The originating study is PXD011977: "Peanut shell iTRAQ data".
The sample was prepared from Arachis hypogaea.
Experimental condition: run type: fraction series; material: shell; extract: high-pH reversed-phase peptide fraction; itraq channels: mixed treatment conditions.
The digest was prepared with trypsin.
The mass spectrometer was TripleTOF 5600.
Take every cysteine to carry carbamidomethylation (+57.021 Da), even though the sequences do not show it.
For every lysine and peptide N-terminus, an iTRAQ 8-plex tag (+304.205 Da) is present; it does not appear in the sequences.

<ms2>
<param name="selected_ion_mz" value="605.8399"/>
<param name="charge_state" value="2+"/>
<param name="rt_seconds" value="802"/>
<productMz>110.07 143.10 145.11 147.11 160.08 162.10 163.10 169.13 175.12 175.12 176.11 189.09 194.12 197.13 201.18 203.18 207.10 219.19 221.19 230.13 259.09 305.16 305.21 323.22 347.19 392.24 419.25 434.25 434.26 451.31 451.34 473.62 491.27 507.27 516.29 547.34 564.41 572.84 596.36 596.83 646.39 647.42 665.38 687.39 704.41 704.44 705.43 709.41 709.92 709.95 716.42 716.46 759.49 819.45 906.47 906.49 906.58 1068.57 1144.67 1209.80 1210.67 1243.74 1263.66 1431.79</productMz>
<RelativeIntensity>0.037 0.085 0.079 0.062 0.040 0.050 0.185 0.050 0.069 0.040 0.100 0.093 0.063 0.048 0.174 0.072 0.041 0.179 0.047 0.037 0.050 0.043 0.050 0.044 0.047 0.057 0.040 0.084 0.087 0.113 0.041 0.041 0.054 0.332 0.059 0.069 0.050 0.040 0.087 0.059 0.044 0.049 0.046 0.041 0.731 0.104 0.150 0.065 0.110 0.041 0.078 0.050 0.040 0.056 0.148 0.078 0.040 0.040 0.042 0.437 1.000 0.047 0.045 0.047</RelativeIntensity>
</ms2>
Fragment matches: y1+ +R (175.12); y6+ (704.41); b1+ +S (392.24); b2+ +D (507.27); y2-NH3+ (305.16); p-H2O++ (596.83); p+ (1210.67)
Suggested sequence: SDPVVSFR - 65%; alternatively another sequence or form - 35%
Neutral mass: 1209.665 Da